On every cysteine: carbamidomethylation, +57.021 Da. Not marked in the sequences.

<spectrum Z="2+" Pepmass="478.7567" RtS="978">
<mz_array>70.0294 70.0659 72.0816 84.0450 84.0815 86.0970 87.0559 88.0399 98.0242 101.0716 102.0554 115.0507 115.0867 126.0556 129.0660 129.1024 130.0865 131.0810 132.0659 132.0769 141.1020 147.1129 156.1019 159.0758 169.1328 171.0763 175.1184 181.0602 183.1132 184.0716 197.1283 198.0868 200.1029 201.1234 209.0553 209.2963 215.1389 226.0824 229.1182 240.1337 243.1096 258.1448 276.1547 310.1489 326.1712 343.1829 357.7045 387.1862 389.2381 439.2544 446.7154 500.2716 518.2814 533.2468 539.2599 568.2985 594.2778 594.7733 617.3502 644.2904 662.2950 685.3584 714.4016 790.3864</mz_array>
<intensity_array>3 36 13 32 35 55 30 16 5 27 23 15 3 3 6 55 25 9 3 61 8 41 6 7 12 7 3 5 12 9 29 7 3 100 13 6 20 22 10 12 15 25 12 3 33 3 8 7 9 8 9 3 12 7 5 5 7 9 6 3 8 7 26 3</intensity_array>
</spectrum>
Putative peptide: NQPVEIEK
Reliability: very strong
Other contenders: -
PTMs: none
Chemical formula: C41H69N11O15
Precursor mass error: +1.4 ppm
Share of listed intensity explained: 55%
Backbone bonds with an ion: 6 of 7
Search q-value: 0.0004
Residues whose order the peaks leave open: N1-Q2
Annotation: 70.07 immonium P, 72.08 immonium V, 84.05 immonium E-H2O, 84.08 immonium K-NH3, 86.10 immonium L/I, 87.06 a1, 101.07 immonium Q, 102.06 immonium E, 129.10 y1-H2O, 130.09 y1-NH3, 147.11 y1, 226.08 b2-NH3, 243.11 b2, 258.14 y2-H2O, 276.15 y2, 326.17 int(PVE), 357.70 y6²⁺, 389.24 y3, 439.25 int(PVEI), 500.27 y4-H2O, 518.28 y4, 568.30 int(PVEIE), 617.35 y5, 714.40 y6

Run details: This sample is of Felis catus origin. Recorded for this sample: material: brain tissue; health: healthy. Cleaved with trypsin. Which instrument and fragmentation? Q Exactive HF and HCD.